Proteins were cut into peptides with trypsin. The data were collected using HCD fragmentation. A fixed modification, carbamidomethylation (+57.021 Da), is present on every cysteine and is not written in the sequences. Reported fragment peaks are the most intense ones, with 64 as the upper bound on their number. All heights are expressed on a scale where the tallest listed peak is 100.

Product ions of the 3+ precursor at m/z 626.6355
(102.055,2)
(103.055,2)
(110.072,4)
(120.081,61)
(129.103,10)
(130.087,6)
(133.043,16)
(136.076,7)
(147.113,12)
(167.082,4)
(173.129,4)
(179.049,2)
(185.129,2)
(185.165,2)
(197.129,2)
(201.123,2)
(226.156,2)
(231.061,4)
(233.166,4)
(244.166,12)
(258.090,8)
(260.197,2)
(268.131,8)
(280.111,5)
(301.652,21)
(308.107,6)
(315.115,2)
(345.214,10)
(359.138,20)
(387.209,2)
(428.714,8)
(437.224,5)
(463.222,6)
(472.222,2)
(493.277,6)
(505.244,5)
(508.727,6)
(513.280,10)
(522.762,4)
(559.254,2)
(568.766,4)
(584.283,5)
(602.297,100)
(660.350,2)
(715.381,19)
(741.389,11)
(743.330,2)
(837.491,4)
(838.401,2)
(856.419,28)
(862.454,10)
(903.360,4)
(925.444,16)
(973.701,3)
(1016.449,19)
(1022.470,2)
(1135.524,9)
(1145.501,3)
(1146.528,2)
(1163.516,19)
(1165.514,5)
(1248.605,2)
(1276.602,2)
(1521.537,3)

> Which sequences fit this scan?
LARGDLN[Deamidated]DCFIPCTPK
Probability: 0.99

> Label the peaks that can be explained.
147.113	y(1)
244.166	y(2)
345.214	y(3)
505.244	y(4)
602.297	y(5)
301.652	y(5)(2+)
715.381	y(6)
862.454	y(7)
185.129	b(2)
513.280	b(5)
741.389	b(7)
856.419	b(8)
428.714	b(8)(2+)
1016.449	b(9)
508.727	b(9)(2+)
1163.516	b(10)
1276.602	b(11)
129.103	y(1)-H2O
130.087	y(1)-NH3
226.156	y(2)-H2O
584.283	y(5)-H2O
838.401	b(8)-H2O
1145.501	b(10)-H2O
1135.524	a(10)
1248.605	a(11)
231.061	internal N[Deamidated]D
258.090	internal PC
280.111	internal CF-CO
308.107	internal CF
359.138	internal PCT
472.222	internal IPCT
120.081	imm F
133.043	imm C(cam)

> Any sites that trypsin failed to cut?
Count: 1. Location: after R3.

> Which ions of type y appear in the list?
y1, y2, y3, y4, y5, y6 and y7.

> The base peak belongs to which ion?
m/z 602.297 is labelled y(5), which refers to the last 5 residues (PCTPK), charge 1+.